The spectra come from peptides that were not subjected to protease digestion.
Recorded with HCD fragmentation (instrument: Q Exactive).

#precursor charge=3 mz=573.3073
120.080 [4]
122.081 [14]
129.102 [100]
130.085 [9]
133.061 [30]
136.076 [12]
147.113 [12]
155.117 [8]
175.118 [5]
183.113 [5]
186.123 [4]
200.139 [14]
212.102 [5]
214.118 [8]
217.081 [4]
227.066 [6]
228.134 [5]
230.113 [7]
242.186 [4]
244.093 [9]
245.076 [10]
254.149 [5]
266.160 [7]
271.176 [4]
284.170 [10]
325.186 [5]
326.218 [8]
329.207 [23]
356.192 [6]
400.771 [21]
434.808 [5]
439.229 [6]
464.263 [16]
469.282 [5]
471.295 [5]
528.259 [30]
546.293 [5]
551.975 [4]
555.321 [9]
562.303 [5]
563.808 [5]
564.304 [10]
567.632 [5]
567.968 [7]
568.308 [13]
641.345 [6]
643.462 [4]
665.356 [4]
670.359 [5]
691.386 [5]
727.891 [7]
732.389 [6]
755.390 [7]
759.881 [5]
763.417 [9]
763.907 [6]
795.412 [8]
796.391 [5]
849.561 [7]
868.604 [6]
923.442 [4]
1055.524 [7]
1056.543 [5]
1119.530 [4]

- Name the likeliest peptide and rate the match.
  KAASLKSNYNLPM(+15.99)HK (prob. 99%)

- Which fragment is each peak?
  129.102 [y1-H2O], 528.259 [y4], 464.263 [y4-CH4SO], 200.139 [b2], 136.076 [imm(Y)], 147.113 [y1], 284.170 [y2], 130.085 [y1-NH3], 795.412 [y14^2+], 266.160 [y2-H2O], 1055.524 [y9-CH4SO], 755.390 [y6], 230.113 [int. AAS], 567.968 [parent-NH3^3+ isotope], 727.891 [y13-CH4SO^2+], 641.345 [y5], 212.102 [int. AAS-H2O], 325.186 [int. NLP], 254.149 [b3-NH3], 567.632 [parent-NH3^3+], 759.881 [y13^2+], 183.113 [b2-NH3], 471.295 [b5], 691.386 [y6-CH4SO], 1119.530 [y9], 551.975 [parent-CH4SO^3+], 271.176 [b3]

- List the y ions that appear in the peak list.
  y1, y2, y4, y5, y6, y9, y13 and y14.

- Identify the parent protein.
  Large ribosomal subunit protein uL4 (RPL4, P36578), residues 269 to 283.

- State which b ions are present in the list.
  b2, b3 and b5.

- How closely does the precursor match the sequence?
  The m/z should be 573.3067 in theory, so the error is +1.1 ppm.